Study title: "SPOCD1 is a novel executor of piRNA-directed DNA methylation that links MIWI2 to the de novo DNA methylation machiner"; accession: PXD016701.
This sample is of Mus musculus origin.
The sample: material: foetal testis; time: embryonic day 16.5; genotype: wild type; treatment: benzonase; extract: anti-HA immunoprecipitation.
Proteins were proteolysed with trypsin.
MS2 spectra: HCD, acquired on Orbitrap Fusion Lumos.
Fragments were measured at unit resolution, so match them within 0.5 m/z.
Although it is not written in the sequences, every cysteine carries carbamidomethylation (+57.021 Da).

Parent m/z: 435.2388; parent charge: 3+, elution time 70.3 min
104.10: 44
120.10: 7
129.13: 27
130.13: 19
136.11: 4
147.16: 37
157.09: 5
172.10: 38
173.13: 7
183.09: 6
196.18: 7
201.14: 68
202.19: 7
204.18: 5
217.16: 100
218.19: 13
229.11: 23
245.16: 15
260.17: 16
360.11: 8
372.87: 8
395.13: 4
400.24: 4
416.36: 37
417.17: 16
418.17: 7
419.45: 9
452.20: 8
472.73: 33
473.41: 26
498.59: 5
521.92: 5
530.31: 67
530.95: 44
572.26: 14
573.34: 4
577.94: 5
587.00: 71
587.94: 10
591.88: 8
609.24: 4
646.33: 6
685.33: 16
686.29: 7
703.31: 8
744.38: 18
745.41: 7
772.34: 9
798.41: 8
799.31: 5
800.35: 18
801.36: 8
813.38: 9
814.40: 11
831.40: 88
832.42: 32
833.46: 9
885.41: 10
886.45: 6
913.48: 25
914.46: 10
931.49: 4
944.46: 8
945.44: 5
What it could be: {"MLDISGDRGVLK": 0.99}
PTMs: none
Formula: C55H98N16O18S
Calculated mass: 1302.6966 Da
Matched intensity: 55%
Source protein: Inactive peptidyl-prolyl cis-trans isomerase FKBP6 (Fkbp6, Q91XW8)
Position in protein: 29-40
Species: Mus musculus
Residues whose order the peaks leave open: G6-D7, R8-V10
Fragment annotation:
104.10: 44 "immonium M"
120.10: 7 "unknown"
129.13: 27 "y1-18"
130.13: 19 "unknown"
136.11: 4 "unknown"
147.16: 37 "y1"
157.09: 5 "unknown"
172.10: 38 "unknown"
173.13: 7 "unknown"
183.09: 6 "unknown"
196.18: 7 "unknown"
201.14: 68 "unknown"
202.19: 7 "unknown"
204.18: 5 "unknown"
217.16: 100 "a2"
218.19: 13 "unknown"
229.11: 23 "unknown"
245.16: 15 "b2"
260.17: 16 "y2"
360.11: 8 "b3"
372.87: 8 "y7^2+"
395.13: 4 "unknown"
400.24: 4 "unknown"
416.36: 37 "y4 or y8^2+"
417.17: 16 "unknown"
418.17: 7 "unknown"
419.45: 9 "unknown"
452.20: 8 "unknown"
472.73: 33 "y9^2+"
473.41: 26 "unknown"
498.59: 5 "unknown"
521.92: 5 "unknown"
530.31: 67 "y10^2+"
530.95: 44 "unknown"
572.26: 14 "y5"
573.34: 4 "y5 isotope"
577.94: 5 "y11-18^2+"
587.00: 71 "y11^2+"
587.94: 10 "unknown"
591.88: 8 "unknown"
609.24: 4 "unknown"
646.33: 6 "unknown"
685.33: 16 "unknown"
686.29: 7 "unknown"
703.31: 8 "unknown"
744.38: 18 "y7"
745.41: 7 "y7 isotope"
772.34: 9 "unknown"
798.41: 8 "unknown"
799.31: 5 "unknown"
800.35: 18 "unknown"
801.36: 8 "unknown"
813.38: 9 "unknown"
814.40: 11 "y8-17"
831.40: 88 "y8"
832.42: 32 "y8 isotope"
833.46: 9 "unknown"
885.41: 10 "unknown"
886.45: 6 "unknown"
913.48: 25 "unknown"
914.46: 10 "unknown"
931.49: 4 "unknown"
944.46: 8 "y9"
945.44: 5 "unknown"